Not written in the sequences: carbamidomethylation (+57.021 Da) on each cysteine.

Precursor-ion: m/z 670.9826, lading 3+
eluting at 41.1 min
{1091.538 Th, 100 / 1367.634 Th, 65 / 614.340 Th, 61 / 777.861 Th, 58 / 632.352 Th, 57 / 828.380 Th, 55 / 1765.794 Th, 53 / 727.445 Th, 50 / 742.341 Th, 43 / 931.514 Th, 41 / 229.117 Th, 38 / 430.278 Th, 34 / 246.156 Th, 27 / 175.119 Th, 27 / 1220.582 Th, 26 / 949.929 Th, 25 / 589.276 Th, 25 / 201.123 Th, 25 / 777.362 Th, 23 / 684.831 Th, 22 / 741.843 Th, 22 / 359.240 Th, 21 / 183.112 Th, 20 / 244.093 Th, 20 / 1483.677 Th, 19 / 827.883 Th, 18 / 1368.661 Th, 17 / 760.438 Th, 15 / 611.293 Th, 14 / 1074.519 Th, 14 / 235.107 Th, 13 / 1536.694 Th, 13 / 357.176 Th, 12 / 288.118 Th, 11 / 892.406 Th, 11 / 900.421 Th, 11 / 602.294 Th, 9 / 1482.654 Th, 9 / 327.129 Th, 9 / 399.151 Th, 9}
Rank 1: LDQTADFECGNKW(+15.99)AIAR
Certainty: 0.90
Alternative assignments: none close
Mods: oxidation on W13; Theoretical neutral mass: 2009.9265 Da; Precursor mass error: -0.3 ppm; From protein: ATP citrate synthase (acl2, A0A8S8ZNP2); Species: Sordaria macrospora; Residues the ladder does not order: L1-D2, G10-N11
Matched peaks: 175.119 = y(1), 246.156 = y(2), 359.240 = y(3), 430.278 = y(4), 632.352 = y(5), 760.438 = y(6), 931.514 = y(8), 1091.538 = y(9), 1220.582 = y(10), 1367.634 = y(11), 741.843 = y(12)++, 777.362 = y(13)++, 827.883 = y(14)++, 229.117 = b(2), 357.176 = b(3), 1765.794 = b(15), 1074.519 = y(9)-NH3, 1536.694 = y(13)-NH3, 201.123 = a(2), 244.093 = internal DQ, 288.118 = internal TAD

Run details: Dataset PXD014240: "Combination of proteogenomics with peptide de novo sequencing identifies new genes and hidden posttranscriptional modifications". Origin (species): Sordaria macrospora. Conditions of this sample: strain: R19027 (wild type); genotype: wild type; genome: PRJNA391581; material: mycelium; time: 7 days; medium: BMM liquid medium; method: trypsin digestion, pH 8. The peptides result from digestion with trypsin.